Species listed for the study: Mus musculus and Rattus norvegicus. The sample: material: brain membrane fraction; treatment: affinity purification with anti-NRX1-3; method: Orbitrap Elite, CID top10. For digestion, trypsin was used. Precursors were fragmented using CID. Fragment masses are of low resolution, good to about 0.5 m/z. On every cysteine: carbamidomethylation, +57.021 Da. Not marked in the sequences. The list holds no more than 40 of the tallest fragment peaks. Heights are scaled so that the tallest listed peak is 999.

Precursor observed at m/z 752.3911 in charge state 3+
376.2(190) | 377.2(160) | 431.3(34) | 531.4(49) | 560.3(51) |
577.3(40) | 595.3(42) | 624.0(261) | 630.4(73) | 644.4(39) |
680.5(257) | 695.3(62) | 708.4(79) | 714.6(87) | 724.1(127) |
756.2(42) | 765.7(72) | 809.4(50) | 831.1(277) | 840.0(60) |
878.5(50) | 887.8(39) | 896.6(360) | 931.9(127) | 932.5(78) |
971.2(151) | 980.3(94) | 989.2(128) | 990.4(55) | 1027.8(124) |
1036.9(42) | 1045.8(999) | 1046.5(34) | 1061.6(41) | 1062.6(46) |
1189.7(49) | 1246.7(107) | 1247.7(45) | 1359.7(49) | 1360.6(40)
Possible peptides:
1. LGFIAQSCLAQGLSTMLANLF (firm, 99%)
Calculated mass: 2254.1490 Da
Matched intensity: 78%
Bond coverage: 12 of 20
Precursor neutral mass: 2254.151 Da
Termini: one end was not made by the enzyme
Peak assignments:
| m/z | ion |
|---|---|
| 577.3 | y(5) |
| 708.4 | y(6) |
| 809.4 | y(7) |
| 431.3 | b(4) |
| 630.4 | b(6) |
| 1061.6 | b(10) |
| 531.4 | b(10)^2 |
| 1189.7 | b(11) |
| 595.3 | b(11)^2 |
| 1246.7 | b(12) |
| 624.0 | b(12)^2 |
| 1359.7 | b(13) |
| 680.5 | b(13)^2 |
| 724.1 | b(14)^2 |
| 840.0 | b(16)^2 |
| 931.9 | b(18)^2 |
| 989.2 | b(19)^2 |
| 1045.8 | b(20)^2 |
| 376.2 | y(3)-17 |
| 560.3 | y(5)-17 |
| 878.5 | y(8)-18 |
| 1062.6 | y(20)-18^2 |
| 831.1 | b(16)-18^2 |
| 980.3 | b(19)-18^2 |
| 896.6 | y(8) or b(17)^2 |
| 1360.6 | b(13)+i |